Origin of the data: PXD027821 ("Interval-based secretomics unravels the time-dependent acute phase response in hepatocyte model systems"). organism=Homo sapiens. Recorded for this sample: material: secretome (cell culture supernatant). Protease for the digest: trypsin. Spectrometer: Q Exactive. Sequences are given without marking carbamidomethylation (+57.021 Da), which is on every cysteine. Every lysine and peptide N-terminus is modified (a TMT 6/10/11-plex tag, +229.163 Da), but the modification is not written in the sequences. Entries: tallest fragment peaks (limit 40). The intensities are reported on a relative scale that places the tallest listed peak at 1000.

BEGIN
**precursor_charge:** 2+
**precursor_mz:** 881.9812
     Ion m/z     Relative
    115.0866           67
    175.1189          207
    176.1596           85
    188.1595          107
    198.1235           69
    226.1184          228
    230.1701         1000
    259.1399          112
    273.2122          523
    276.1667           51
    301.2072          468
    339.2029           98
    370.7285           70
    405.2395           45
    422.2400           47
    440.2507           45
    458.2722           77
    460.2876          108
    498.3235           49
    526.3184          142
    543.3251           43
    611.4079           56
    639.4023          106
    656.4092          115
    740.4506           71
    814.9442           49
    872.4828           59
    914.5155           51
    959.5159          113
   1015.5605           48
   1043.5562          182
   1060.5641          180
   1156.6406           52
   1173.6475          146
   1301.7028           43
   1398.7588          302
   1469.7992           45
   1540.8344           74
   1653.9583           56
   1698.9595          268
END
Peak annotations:
175.1189  y_1 +R
276.1667  y_2 +T
460.2876  y_4 +AI
301.2072  b_1 +A
526.3184  b_3 +PQ
639.4023  b_4 +L
740.4506  b_5 +T
914.5155  b_7 +SS
1043.5562  b_8 +E
1156.6406  b_9 +L
259.1399  y_2-NH3
543.3251  y_5-CH4SO
656.4092  y_6-CH4SO
872.4828  y_8-CH4SO
959.5159  y_9-CH4SO
1060.5641  y_10-CH4SO
1173.6475  y_11-CH4SO
1301.7028  y_12-CH4SO
1398.7588  y_13-CH4SO
1469.7992  b_12-H2O
273.2122  a_1
498.3235  a_3
611.4079  a_4
1015.5605  a_8
339.2029  int(PQL)
440.2507  int(PQLT)
230.1701  cleaved tag
Suggested sequence: APQLTSSELM(ox)AITR
Probability: 0.99
Modifications: oxidation on M10 | Calculated monoisotopic mass: 1761.9498 Da | Protein match: Alpha-fetoprotein (AFP, P02771) | Residues: 439-452 | Taxon: Homo sapiens | Measured neutral mass: 1761.948 Da